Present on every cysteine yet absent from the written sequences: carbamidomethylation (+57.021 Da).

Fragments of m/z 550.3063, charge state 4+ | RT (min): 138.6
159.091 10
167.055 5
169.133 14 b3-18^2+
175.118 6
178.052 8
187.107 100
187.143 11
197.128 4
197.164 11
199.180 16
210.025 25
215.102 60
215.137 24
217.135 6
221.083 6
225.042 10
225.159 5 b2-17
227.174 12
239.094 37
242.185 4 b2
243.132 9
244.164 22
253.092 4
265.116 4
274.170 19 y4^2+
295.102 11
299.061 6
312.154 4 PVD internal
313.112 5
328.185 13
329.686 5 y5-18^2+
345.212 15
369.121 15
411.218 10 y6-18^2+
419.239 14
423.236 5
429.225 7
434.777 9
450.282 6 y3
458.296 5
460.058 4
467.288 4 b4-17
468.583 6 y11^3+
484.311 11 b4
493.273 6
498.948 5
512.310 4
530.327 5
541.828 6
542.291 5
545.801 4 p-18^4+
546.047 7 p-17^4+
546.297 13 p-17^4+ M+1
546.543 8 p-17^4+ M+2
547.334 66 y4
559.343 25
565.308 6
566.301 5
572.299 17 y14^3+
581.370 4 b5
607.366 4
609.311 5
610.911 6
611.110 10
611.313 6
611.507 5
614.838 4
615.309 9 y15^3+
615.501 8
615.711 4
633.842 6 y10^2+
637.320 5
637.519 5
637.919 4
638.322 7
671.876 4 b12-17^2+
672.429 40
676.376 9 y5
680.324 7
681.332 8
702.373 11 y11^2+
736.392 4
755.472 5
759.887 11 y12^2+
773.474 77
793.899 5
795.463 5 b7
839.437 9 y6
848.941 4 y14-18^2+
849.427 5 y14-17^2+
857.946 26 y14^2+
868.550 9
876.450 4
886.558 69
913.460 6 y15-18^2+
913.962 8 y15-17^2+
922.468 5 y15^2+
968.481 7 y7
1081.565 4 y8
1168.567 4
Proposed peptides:
#1 KLLEPVDHGKIEYEPFRK (0.99)
Mods: none
Calculated mass: 2197.1895 Da
Precursor mass error: +3.0 ppm
Matched intensity: 28%
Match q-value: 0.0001

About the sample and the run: Species in the dataset: Homo sapiens and Mus musculus. Cleaved with trypsin. The experiment used Q Exactive as its mass spectrometer.